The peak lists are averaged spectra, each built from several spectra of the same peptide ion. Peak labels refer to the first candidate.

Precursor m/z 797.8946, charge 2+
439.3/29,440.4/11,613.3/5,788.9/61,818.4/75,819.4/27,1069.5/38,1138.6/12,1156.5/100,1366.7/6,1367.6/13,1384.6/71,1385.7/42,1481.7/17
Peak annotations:
| m/z | ion |
|---|---|
| 1156.5 | y10 |
| 818.4 | y7 |
| 1384.6 | y12 |
| 788.9 | precursor-H2O(2+) |
| 1385.7 | y12+i |
| 1069.5 | y9 |
| 439.3 | b4 |
| 819.4 | y7+i |
| 1481.7 | y13 |
| 1367.6 | y12-NH3 |
| 1138.6 | y10-H2O |
| 440.4 | b4+i |
| 1366.7 | y12-H2O |
Putative peptide: LPLDSNHVNTEEAR (90%)
Modifications: none | Chemical formula: C66H107N21O25 | Theoretical neutral mass: 1593.7747 Da | Matched intensity: 99% | Backbone bonds with an ion: 5 of 13 | Protein: Aspartate--tRNA ligase (aspS, P21889) | Protein positions: 108-121

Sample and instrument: The biological source of the sample is Escherichia coli. Frag. method: HCD. Low-resolution MS/MS; allow 0.5 m/z on fragment masses.